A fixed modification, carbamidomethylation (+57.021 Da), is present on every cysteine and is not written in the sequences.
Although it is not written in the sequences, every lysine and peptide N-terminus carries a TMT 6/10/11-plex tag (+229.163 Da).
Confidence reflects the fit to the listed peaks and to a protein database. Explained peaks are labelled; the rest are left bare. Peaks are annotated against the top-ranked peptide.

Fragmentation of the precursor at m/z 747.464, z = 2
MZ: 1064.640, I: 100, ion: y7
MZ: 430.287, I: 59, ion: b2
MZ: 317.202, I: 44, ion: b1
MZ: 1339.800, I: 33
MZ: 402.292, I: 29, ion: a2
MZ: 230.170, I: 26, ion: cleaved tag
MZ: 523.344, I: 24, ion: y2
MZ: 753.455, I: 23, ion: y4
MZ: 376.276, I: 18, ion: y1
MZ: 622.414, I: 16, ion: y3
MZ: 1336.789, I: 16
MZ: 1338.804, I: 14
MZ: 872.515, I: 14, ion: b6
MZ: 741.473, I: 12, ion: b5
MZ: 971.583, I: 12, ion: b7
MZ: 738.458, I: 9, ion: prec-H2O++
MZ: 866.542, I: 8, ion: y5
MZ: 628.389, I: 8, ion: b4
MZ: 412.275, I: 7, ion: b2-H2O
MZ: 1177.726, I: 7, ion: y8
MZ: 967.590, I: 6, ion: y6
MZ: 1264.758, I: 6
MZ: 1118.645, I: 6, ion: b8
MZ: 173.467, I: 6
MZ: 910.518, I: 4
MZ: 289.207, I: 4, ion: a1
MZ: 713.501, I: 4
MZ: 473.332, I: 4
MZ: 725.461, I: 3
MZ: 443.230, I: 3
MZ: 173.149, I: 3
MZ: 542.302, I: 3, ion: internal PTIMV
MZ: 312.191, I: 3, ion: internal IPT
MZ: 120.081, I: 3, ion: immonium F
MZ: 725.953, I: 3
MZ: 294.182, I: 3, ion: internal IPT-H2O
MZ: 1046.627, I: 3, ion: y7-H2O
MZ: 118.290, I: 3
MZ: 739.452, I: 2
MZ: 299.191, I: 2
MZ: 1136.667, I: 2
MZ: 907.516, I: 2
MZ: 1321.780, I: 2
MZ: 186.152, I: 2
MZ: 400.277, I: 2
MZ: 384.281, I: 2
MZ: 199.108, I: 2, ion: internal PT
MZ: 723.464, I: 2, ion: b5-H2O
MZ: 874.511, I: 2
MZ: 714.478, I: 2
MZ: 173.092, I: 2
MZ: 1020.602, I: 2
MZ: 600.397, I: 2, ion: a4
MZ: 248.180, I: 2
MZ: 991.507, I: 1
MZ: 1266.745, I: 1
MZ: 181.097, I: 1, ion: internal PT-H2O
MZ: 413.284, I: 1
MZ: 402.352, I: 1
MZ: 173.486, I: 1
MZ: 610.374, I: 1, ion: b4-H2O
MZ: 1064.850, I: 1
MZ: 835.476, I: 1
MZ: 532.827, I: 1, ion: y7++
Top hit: SIPTIMVFK
Conf.: confident
Alternatives: none
Modified residues: only the fixed ones | Formula: C65[13C]8H122N12[15N]2O16S | Intensity explained: 77% | Bonds covered: 8 of 8 | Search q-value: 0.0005 | Protein's organism: Chlamydomonas reinhardtii | Precursor neutral mass: 1492.913 Da

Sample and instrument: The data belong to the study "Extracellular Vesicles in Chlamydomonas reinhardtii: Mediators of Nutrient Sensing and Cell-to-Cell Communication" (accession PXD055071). The sample material stems from Chlamydomonas reinhardtii. Recorded for this sample: material: extracellular vesicles from culture medium. Enzymatic digestion was performed using trypsin. Fragmentation by HCD; spectra measured on Orbitrap Fusion.